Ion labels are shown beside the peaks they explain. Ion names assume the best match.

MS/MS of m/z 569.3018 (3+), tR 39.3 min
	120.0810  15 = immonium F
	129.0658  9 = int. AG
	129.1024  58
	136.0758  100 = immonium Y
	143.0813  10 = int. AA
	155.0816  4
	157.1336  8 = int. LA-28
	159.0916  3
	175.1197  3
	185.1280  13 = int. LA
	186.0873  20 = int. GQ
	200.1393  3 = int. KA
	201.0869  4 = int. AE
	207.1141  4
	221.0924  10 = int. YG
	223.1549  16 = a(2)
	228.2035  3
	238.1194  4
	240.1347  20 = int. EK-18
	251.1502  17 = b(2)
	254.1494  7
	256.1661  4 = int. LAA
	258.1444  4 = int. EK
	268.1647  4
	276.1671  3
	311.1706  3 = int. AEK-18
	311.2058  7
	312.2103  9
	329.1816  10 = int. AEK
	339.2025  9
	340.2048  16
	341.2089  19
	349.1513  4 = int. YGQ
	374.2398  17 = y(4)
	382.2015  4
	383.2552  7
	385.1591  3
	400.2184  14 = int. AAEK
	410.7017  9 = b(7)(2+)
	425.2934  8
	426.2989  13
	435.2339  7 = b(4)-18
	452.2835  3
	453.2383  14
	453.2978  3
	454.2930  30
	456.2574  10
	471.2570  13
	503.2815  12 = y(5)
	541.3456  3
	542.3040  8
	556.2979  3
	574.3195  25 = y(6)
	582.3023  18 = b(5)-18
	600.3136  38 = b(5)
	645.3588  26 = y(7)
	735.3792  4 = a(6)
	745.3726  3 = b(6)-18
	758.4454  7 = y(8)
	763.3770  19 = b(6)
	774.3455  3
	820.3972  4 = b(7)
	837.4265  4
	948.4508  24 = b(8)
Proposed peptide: HITTFYGQLAAEKAGV (very high)
Elemental formula: C78H120N20O23
Monoisotopic mass: 1704.8835 Da
Precursor mass error: +0.0 ppm
Intensity explained: 64%
Cleavages seen: 9 of 15
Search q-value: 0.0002
From protein: Soluble lytic murein transglycosylase SdpA (sdpA, A0A0H3C7P1)
Location: 406-421
Peptide ends: one end was not made by the enzyme
Residues the ladder does not order: H1-I2, T3-F5, K13-V16

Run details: This one is from Caulobacter vibrioides. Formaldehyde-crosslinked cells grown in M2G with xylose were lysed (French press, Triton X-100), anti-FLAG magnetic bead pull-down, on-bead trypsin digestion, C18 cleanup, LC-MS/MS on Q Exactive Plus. Recorded for this sample: strain: NA1000 derivative; material: cells; extract: anti-FLAG co-immunoprecipitation after formaldehyde crosslinking. Digested with trypsin. Data were collected with HCD fragmentation on Q Exactive Plus.